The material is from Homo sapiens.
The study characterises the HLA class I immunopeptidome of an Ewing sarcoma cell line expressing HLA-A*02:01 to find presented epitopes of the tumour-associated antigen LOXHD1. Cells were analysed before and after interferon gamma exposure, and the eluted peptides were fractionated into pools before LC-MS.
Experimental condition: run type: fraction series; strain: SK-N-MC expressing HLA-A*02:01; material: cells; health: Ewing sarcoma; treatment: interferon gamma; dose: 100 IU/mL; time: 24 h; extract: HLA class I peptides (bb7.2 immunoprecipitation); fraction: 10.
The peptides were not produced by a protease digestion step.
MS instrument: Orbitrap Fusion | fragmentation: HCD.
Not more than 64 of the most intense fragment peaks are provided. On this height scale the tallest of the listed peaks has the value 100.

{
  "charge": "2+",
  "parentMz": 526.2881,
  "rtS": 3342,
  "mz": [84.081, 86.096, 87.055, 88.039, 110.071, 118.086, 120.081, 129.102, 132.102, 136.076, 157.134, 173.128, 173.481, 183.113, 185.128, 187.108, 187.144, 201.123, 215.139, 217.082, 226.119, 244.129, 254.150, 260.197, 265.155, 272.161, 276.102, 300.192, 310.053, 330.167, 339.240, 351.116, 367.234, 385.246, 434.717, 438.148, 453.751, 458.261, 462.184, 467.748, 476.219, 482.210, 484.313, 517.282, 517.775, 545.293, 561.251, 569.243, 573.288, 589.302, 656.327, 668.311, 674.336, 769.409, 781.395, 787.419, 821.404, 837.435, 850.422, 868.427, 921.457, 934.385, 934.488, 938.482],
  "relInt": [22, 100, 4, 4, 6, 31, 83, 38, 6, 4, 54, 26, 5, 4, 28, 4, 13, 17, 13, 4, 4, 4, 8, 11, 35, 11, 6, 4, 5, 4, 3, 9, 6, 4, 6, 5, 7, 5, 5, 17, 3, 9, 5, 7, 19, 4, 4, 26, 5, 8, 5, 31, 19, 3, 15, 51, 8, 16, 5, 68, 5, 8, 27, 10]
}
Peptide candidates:
- ITDKSEIFV [confident, 99%]
Mass error: +1.8 ppm
Backbone bonds with an ion: 8 of 8
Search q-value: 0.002
Taxon: Homo sapiens
Order not shown by the fragments: none
Labelled peaks: 86.096 L/I immonium, 120.081 F immonium, 787.419 b7, 265.155 y2, 118.086 y1, 934.488 b8, 84.081 K-NH3 immonium, 674.336 b6, 517.775 prec-NH3++, 467.748 b8++, 837.435 y7, 215.139 b2, 187.144 a2, 938.482 y8, 517.282 prec-H2O++, 458.261 b4, 921.457 y8-NH3, 656.327 b6-H2O, 545.293 b5, 217.082 internal-TD, 330.167 b3, 244.129 internal-DK, 88.039 D immonium, 769.409 b7-H2O